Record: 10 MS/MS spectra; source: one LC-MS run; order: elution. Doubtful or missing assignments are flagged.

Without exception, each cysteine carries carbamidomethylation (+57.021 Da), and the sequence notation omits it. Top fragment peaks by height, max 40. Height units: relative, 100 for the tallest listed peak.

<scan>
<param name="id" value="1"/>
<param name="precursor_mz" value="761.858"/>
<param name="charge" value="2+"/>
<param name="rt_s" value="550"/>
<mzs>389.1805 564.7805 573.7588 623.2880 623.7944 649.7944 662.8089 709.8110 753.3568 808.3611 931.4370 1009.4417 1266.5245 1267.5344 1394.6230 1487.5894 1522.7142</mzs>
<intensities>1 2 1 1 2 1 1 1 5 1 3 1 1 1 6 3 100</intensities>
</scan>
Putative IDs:
1) KKEEEASEWQMK [highly likely, 90%]
Cleavages seen: 5 of 11
Stretches of unproven order: E3-A6, S7-E8, W9-Q10, M11-K12
Labelled peaks: [(808.3611, "y6"), (1266.5245, "y10"), (1394.6230, "y11"), (931.4370, "b8"), (623.2880, "b10++"), (389.1805, "y3-NH3"), (1522.7142, "parent"), (1267.5344, "y10 iso1")]

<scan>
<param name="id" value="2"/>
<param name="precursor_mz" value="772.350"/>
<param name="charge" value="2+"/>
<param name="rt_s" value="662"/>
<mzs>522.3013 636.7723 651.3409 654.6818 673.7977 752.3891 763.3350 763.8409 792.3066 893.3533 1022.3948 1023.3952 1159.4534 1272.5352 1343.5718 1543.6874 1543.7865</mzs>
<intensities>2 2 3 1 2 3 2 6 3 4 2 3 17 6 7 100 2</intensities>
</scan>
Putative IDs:
1) SLAIHETGCNDNGR [highly likely, 90%]
Cleavages seen: 6 of 13
Stretches of unproven order: S1-L2, G8-R14
Labelled peaks: [(792.3066, "y7"), (893.3533, "y8"), (1022.3948, "y9"), (1159.4534, "y10"), (1272.5352, "y11"), (636.7723, "y11++"), (1343.5718, "y12"), (522.3013, "b5"), (651.3409, "b6"), (752.3891, "b7"), (763.3350, "parent-H2O++"), (763.8409, "parent-NH3++"), (1543.6874, "parent"), (1023.3952, "y9 iso1")]

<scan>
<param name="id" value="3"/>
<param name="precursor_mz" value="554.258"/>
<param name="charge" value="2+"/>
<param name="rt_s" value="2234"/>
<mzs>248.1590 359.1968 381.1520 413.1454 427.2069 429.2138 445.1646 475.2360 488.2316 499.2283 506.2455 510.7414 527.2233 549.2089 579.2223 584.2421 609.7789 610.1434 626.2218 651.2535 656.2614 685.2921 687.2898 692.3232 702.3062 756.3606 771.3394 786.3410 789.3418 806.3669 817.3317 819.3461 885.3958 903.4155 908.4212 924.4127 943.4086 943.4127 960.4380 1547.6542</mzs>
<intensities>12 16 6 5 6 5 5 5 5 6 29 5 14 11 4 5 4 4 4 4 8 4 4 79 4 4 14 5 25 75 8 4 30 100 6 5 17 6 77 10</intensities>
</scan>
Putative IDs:
1) FGPNWEETK [almost certain, 99%]
Cleavages seen: 6 of 8
Stretches of unproven order: T8-K9
Labelled peaks: [(248.1590, "y2"), (506.2455, "y4"), (692.3232, "y5"), (806.3669, "y6"), (903.4155, "y7"), (960.4380, "y8"), (359.1968, "y3-H2O"), (488.2316, "y4-H2O"), (789.3418, "y6-NH3"), (885.3958, "y7-H2O"), (943.4127, "y8-NH3"), (527.2233, "internal PNWE"), (656.2614, "internal PNWEE")]

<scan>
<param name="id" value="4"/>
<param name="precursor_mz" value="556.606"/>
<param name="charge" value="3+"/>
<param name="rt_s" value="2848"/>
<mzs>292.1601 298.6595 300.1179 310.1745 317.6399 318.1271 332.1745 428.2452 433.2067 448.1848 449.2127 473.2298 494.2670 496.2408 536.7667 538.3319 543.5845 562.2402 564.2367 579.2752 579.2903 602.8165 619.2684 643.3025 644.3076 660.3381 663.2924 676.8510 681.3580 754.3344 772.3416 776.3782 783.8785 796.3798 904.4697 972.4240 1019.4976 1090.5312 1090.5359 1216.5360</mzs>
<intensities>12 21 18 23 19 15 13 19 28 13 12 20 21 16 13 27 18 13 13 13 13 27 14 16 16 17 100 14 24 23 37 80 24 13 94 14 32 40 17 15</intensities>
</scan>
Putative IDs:
1) TDTFIADKLTEEER [almost certain, 99%]
Cleavages seen: 9 of 13
Stretches of unproven order: D2-T3, F4-I5, E12-R14
Labelled peaks: [(433.2067, "y3"), (562.2402, "y4"), (663.2924, "y5"), (776.3782, "y6"), (904.4697, "y7"), (1019.4976, "y8"), (1090.5359, "y9"), (783.8785, "y13++"), (318.1271, "b3"), (536.7667, "y9-H2O++"), (300.1179, "b3-H2O"), (494.2670, "b9-H2O++")]
Likely co-fragmented peptide: TLTHLDDTEFADYK/3 at m/z 556.93, with y2 310.1745, y4 496.2408, y5 643.3025, b6 681.3580, b7 796.3798, y10 1216.5360

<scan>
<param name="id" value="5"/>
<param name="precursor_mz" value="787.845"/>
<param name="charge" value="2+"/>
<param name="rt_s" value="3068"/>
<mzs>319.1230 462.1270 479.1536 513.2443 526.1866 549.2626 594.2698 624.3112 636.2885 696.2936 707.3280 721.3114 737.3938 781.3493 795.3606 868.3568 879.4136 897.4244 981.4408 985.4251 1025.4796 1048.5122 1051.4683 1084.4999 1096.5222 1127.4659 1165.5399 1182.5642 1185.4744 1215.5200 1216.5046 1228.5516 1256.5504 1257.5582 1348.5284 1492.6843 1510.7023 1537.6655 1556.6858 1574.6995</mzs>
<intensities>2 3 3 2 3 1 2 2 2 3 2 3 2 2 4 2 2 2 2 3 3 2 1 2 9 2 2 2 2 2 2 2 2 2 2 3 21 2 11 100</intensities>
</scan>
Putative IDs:
1) HGTDDGIVWM[+15.9949]NWK [highly likely, 90%]
Cleavages seen: 4 of 12
Stretches of unproven order: H1-D5, G6-I7, M10-K13
Labelled peaks: [(594.2698, "y4"), (879.4136, "y6"), (526.1866, "b5"), (696.2936, "b7"), (795.3606, "b8"), (981.4408, "b9"), (1574.6995, "parent")]

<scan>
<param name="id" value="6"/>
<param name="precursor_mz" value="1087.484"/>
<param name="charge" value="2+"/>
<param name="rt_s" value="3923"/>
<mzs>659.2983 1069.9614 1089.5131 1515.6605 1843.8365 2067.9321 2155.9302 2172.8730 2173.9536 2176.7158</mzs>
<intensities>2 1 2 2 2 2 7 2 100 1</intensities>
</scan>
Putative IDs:
1) DTNLNTPYDYNSIMHYGR [about even, 60%]
Labelled peaks: [(1515.6605, "y12"), (1843.8365, "y15"), (659.2983, "b6"), (2173.9536, "parent")]

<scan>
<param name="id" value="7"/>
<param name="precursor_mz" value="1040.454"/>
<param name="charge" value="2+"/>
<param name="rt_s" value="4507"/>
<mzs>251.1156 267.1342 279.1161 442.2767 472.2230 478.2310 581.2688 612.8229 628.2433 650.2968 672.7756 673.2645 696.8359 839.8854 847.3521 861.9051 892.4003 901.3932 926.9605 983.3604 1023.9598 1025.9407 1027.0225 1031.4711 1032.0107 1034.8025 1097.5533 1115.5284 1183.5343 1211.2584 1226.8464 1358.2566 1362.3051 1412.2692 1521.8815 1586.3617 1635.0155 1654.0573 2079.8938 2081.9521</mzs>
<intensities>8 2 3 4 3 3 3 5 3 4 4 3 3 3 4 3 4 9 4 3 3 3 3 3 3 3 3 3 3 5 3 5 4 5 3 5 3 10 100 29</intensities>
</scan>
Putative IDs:
1) FMLGDCSGDEDSTYLTLR [about even, 60%]
Labelled peaks: [(1097.5533, "y9"), (901.3932, "y16++"), (279.1161, "b2"), (983.3604, "b9"), (892.4003, "y16-H2O++"), (2079.8938, "parent")]

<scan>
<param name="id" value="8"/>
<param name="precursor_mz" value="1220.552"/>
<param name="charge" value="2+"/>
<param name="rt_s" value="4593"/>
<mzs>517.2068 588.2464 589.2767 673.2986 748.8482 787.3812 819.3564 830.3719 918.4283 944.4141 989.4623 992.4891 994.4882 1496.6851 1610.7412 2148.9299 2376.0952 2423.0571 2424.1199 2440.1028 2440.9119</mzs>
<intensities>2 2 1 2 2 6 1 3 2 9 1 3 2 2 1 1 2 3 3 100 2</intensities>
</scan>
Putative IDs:
1) CLGDAALENPPYM[+15.9949]PPLESMYR [highly likely, 90%]
Cleavages seen: 5 of 20
Stretches of unproven order: C1-A5, L7-E8, P10-M13, P14-R21
Labelled peaks: [(992.4891, "y8"), (1496.6851, "y12"), (748.8482, "y12++"), (1610.7412, "y13"), (517.2068, "b5"), (588.2464, "b6"), (830.3719, "b8"), (944.4141, "b9"), (918.4283, "y15-NH3++"), (989.4623, "y17-NH3++"), (2440.1028, "parent")]

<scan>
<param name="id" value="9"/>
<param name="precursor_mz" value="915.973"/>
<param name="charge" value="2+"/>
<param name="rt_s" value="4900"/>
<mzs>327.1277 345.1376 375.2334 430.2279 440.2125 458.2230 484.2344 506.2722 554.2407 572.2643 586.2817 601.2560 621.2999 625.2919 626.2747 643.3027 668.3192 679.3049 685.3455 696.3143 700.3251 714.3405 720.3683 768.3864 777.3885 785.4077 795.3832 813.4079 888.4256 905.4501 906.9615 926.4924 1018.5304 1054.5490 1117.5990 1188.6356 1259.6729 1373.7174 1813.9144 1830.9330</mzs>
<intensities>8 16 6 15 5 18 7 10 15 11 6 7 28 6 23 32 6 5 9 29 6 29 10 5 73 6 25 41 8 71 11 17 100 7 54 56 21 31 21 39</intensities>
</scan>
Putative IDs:
1) GATDINAAVLQGVDMISR [almost certain, 99%]
Cleavages seen: 12 of 17
Stretches of unproven order: G1-D4, I16-R18
Labelled peaks: [(375.2334, "y3"), (506.2722, "y4"), (621.2999, "y5"), (720.3683, "y6"), (777.3885, "y7"), (905.4501, "y8"), (1018.5304, "y9"), (1117.5990, "y10"), (1188.6356, "y11"), (1259.6729, "y12"), (1373.7174, "y13"), (345.1376, "b4"), (458.2230, "b5"), (572.2643, "b6"), (643.3027, "b7"), (714.3405, "b8"), (813.4079, "b9"), (926.4924, "b10"), (1054.5490, "b11"), (888.4256, "y8-NH3"), (327.1277, "b4-H2O"), (440.2125, "b5-H2O"), (625.2919, "b7-H2O"), (626.2747, "b7-NH3"), (430.2279, "a5"), (785.4077, "a9"), (906.9615, "parent-H2O++"), (1830.9330, "parent")]

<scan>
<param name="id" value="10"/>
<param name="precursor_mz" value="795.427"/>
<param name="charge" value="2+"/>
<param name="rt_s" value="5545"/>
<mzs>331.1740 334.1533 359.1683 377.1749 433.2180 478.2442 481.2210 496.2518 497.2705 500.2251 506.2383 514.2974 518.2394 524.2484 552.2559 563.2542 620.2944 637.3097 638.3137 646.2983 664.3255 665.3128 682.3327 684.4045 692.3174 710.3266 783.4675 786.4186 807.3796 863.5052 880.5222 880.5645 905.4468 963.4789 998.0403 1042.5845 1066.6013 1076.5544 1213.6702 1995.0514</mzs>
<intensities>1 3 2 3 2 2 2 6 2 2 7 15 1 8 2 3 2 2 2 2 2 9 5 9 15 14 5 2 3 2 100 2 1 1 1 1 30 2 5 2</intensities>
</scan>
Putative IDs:
1) AGTFFWPVGIPLER [almost certain, 99%]
Cleavages seen: 6 of 13
Stretches of unproven order: A1-F4, G9-I10, P11-R14
Labelled peaks: [(514.2974, "y4"), (684.4045, "y6"), (783.4675, "y7"), (880.5222, "y8"), (1066.6013, "y9"), (1213.6702, "y10"), (524.2484, "b5"), (710.3266, "b6"), (807.3796, "b7"), (1076.5544, "b10"), (497.2705, "y4-NH3"), (359.1683, "b4-H2O"), (506.2383, "b5-H2O"), (692.3174, "b6-H2O"), (496.2518, "a5"), (682.3327, "a6"), (786.4186, "parent-H2O++"), (334.1533, "internal FW"), (481.2210, "internal FFW")]

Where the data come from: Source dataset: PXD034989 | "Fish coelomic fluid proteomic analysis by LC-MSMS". The digestion used trypsin. Acquired on timsTOF Pro.